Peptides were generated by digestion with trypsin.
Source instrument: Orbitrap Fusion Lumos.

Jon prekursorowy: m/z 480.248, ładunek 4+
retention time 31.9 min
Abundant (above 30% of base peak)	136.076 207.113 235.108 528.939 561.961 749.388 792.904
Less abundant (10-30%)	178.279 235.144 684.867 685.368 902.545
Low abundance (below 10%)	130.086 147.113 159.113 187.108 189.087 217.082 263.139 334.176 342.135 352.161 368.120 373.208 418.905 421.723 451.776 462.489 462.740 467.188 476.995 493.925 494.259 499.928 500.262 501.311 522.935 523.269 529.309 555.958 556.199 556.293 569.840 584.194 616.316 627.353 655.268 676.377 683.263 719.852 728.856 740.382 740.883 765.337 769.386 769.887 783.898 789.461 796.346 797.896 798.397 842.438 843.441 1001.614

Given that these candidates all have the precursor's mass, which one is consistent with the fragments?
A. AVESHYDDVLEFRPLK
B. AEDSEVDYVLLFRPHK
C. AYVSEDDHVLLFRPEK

Option C.

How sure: 99%
Identified fragments: 147.113 (y_1); 373.208 (y_3); 187.108 (y_3(2+)); 529.309 (y_4); 676.377 (y_5); 789.461 (y_6); 902.545 (y_7); 451.776 (y_7(2+)); 1001.614 (y_8); 501.311 (y_8(2+)); 569.840 (y_9(2+)); 627.353 (y_10(2+)); 684.867 (y_11(2+)); 749.388 (y_12(2+)); 499.928 (y_12(3+)); 792.904 (y_13(2+)); 528.939 (y_13(3+)); 842.438 (y_14(2+)); 561.961 (y_14(3+)); 421.723 (y_14(4+)); 616.316 (y_15(3+)); 462.489 (y_15(4+)); 235.108 (b_2); 334.176 (b_3); 130.086 (y_1-17); 740.382 (y_12-18(2+)); 783.898 (y_13-18(2+)); 207.113 (a_2); 189.087 (internal-SE-28); 217.082 (internal-SE); 235.144 (internal-YV-28); 263.139 (internal-YV); 352.161 (internal-DHV); 368.120 (internal-DDH); 467.188 (internal-DDHV); 136.076 (Imm-Y); 462.740 (y_15(4+)+i); 500.262 (y_12(3+)+i); 685.368 (y_11(2+)+i); 740.883 (y_12-18(2+)+i)